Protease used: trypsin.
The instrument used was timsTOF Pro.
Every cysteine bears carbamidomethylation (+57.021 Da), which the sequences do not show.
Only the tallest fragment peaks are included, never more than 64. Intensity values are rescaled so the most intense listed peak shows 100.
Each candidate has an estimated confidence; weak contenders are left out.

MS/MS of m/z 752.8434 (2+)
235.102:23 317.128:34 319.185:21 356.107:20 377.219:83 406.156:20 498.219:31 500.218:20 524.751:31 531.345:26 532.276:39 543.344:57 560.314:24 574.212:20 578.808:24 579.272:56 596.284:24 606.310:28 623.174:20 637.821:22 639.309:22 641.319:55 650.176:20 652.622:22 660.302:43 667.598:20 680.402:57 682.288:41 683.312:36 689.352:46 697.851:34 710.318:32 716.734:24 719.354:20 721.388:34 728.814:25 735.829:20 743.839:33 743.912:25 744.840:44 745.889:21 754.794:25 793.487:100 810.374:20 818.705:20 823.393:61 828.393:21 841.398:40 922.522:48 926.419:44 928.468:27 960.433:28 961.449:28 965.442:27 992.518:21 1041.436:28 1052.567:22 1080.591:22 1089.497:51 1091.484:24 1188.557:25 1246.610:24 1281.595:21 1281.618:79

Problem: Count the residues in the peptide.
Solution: 13 amino acid residues.

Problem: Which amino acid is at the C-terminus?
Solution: The residue is lysine (K).

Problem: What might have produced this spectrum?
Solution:
  GQMVEHLMDSVMK	firm

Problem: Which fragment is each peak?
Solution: 377.219 y3 | 823.393 y7 | 579.272 y5 | 1089.497 y9 | 926.419 b8 | 660.302 y11++ | 682.288 b6 | 317.128 b3 | 743.839 p-H2O++ | 710.318 y6 | 1041.436 b9 | 1188.557 y10